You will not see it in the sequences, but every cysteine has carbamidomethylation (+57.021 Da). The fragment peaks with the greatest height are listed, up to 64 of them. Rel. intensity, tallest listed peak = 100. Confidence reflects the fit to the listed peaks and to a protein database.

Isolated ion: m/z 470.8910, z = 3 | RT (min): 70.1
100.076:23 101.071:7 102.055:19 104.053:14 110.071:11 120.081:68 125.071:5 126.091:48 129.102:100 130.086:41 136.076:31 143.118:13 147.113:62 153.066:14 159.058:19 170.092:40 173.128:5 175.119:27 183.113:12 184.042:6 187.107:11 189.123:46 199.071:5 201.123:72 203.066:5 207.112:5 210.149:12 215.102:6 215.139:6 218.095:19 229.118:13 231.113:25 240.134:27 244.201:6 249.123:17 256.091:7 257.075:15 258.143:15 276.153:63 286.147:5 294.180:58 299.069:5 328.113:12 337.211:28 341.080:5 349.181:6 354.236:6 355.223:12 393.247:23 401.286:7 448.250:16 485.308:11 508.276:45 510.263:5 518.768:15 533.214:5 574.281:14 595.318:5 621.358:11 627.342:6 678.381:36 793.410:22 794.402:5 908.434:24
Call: NMEKDN[Deamidated]GLDVFK, 99%
Mods: deamidation on N6 | Chemical formula: C60H95N15O22S | Share of listed intensity explained: 43% | Bonds covered: 9 of 11 | Protein match: Dynein axonemal heavy chain 1 (DNAH1, Q9P2D7) | Position in protein: 3246-3257 | Protein's organism: Homo sapiens | Observed mass: 1409.651 Da | Residues the ladder does not order: N1-E3
Fragment assignments:
102.055,immonium E
104.053,immonium M
120.081,immonium F
129.102,y1-H2O+
130.086,y1-NH3+
147.113,y1+
218.095,a2+
294.180,y2+
393.247,y3+
508.276,y4+
518.768,y9++
574.281,y10-H2O++
621.358,y5+
678.381,y6+
793.410,y7+
908.434,y8+

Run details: This sample is of Homo sapiens origin. Experimental condition: material: ejaculated spermatozoa. Proteins were subjected to digestion with trypsin. Fragmentation used: HCD.